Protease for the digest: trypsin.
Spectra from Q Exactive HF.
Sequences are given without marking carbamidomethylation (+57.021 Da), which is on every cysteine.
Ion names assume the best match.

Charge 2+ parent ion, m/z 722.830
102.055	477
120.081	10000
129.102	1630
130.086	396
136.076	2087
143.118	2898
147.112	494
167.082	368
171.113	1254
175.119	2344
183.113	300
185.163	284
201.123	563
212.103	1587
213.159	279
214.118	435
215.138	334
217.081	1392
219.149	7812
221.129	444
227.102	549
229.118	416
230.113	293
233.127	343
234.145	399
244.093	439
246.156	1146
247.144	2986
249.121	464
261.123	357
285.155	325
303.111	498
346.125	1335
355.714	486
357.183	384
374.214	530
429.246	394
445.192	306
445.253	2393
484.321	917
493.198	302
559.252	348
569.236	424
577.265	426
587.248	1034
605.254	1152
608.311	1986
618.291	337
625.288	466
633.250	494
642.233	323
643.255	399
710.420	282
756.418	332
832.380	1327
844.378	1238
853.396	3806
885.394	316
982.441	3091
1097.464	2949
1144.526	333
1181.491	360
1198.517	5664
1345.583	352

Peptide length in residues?
Length: 12 residues.

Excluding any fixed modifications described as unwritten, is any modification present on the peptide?
Negative.

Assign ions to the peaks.
175.119 (y(1)), 246.156 (y(2)), 374.214 (y(3)), 445.253 (y(4)), 608.311 (y(5)), 853.396 (y(7)), 982.441 (y(8)), 1097.464 (y(9)), 1198.517 (y(10)), 1345.583 (y(11)), 247.144 (b(2)), 1181.491 (b(10)-H2O), 219.149 (a(2)), 217.081 (int. TD), 221.129 (int. FT-CO), 249.121 (int. FT), 346.125 (int. TDE), 493.198 (int. FTDE), 102.055 (imm E), 120.081 (imm F), 136.076 (imm Y)

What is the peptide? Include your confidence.
1) VFTDEMNYAQAR - near certain, 99%

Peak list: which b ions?
b2.

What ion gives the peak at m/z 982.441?
m/z 982.441 represents y(8), namely the last 8 residues (EMNYAQAR), charge 1+.